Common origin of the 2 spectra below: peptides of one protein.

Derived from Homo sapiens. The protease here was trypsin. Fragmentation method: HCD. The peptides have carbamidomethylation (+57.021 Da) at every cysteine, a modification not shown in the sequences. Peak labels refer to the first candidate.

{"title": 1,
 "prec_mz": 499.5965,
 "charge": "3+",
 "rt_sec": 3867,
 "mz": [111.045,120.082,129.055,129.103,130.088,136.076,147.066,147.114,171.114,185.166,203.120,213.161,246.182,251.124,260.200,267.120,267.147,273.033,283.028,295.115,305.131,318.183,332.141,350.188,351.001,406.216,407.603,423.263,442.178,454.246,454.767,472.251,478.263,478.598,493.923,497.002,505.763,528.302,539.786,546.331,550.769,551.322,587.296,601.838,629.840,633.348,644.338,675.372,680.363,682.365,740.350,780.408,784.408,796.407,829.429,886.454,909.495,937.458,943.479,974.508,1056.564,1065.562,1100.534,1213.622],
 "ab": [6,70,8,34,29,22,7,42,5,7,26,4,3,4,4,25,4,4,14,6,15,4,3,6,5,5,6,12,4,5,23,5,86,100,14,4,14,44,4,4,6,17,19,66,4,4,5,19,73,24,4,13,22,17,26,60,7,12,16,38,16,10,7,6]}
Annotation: y1+ at 147.114, y2+ at 260.200, y3+ at 423.263, y7++ at 454.767, y8++ at 528.302, y9++ at 601.838, y10++ at 675.372, b2+ at 295.115, b3+ at 442.178, y1-H2O+ at 129.103, y1-NH3+ at 130.088, a2+ at 267.120, parent-CH4SO+++ at 478.263, parent-NH3+++ at 493.923, immonium F at 120.082, immonium Y at 136.076, parent-CH4SO+++ isotope at 478.598
Sequences that fit: {"M(ox)FFFSRLEYLK": "99%"}

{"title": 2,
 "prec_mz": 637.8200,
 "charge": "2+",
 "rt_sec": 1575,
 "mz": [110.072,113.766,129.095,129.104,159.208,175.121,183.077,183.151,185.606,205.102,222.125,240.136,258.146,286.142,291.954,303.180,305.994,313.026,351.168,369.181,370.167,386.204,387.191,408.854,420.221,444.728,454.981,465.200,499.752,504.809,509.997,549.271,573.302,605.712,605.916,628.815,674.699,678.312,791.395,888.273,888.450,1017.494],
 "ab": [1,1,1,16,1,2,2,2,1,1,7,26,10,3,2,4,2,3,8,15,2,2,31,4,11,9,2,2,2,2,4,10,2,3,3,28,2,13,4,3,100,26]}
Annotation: y1+ at 175.121, y4+ at 420.221, y5+ at 549.271, y6+ at 678.312, y7+ at 791.395, y8+ at 888.450, y8++ at 444.728, y9+ at 1017.494, y10++ at 573.302, b2+ at 258.146, b3+ at 387.191, b2-H2O+ at 240.136, b3-H2O+ at 369.181, b3-NH3+ at 370.167, parent-H2O++ at 628.815
Sequences that fit: {"EKQ(deam)PLEESASR": "99%"}

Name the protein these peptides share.
rRNA methyltransferase 3, mitochondrial (MRM3, Q9HC36).

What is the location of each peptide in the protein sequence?
EKQPLEESASR (72-82), MFFFSRLEYLK (143-153).

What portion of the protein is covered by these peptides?
That is 22 of 420 residues, so 5%.